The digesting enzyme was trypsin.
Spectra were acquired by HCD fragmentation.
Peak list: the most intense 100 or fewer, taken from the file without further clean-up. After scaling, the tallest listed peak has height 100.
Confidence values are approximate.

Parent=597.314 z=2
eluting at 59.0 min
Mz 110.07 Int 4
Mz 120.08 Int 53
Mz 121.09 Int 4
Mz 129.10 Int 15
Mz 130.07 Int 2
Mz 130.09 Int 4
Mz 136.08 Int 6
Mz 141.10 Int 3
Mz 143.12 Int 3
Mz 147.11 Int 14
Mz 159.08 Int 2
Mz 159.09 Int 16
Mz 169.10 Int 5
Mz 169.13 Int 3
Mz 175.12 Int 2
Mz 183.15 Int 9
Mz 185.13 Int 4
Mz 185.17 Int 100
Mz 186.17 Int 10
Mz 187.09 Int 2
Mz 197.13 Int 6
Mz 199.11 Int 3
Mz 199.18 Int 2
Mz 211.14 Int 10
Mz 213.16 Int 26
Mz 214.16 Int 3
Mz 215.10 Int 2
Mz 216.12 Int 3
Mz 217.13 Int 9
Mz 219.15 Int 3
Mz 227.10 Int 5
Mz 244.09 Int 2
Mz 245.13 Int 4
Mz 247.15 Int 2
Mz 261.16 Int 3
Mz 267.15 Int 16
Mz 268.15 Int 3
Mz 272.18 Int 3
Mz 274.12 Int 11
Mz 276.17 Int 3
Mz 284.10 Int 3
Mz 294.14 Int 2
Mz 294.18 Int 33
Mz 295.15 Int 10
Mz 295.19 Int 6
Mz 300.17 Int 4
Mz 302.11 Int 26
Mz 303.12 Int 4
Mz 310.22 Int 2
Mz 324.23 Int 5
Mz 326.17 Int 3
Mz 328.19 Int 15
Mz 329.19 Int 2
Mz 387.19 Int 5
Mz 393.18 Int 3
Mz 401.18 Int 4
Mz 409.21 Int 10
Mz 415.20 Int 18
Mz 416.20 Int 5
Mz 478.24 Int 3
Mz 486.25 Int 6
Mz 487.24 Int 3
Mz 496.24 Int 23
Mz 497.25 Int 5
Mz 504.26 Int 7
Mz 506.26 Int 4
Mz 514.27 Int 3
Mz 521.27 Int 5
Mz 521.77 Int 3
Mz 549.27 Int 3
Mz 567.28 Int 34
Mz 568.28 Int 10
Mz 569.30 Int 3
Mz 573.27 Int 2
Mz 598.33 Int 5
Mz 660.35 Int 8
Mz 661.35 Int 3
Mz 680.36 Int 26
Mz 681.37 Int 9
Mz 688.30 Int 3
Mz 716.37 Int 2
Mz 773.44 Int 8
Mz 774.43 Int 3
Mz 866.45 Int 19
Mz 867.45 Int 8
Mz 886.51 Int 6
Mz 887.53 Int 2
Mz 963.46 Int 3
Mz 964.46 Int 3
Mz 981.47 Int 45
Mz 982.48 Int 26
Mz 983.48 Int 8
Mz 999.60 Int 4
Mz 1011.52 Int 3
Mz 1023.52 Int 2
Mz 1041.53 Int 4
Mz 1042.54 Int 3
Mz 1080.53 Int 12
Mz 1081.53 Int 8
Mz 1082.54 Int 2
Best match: IVDWLASDFK
Probability: 99%
Modified residues: none
Share of listed intensity explained: 73%
Bonds covered: 9 of 9
Fragment annotation: y1 147.11, y2 294.18, y3 409.21, y4 496.24, y5 567.28, y6 680.36, y7 866.45, y8 981.47, y9 1080.53, b2 213.16, b3 328.19, b4 514.27, y1-H2O 129.10, y1-NH3 130.09, y4-H2O 478.24, y5-H2O 549.27, y8-H2O 963.46, a2 185.17, internal AS 159.08, internal VD 215.10, internal WL-CO 272.18, internal DW-CO 274.12, internal WL 300.17, internal DW 302.11, internal LASD 387.19, internal VDW 401.18, internal DWL 415.20, imm F 120.08, imm W 159.09, imm F iso1 121.09, a2 iso1 186.17, b2 iso1 214.16, y2 iso1 295.19, internal DW iso1 303.12, b3 iso1 329.19, internal DWL iso1 416.20, y4 iso1 497.25, y5 iso1 568.28, y6 iso1 681.37, y7 iso1 867.45, y8-H2O iso1 964.46, y8 iso1 982.48, y8 iso2 983.48, y9 iso1 1081.53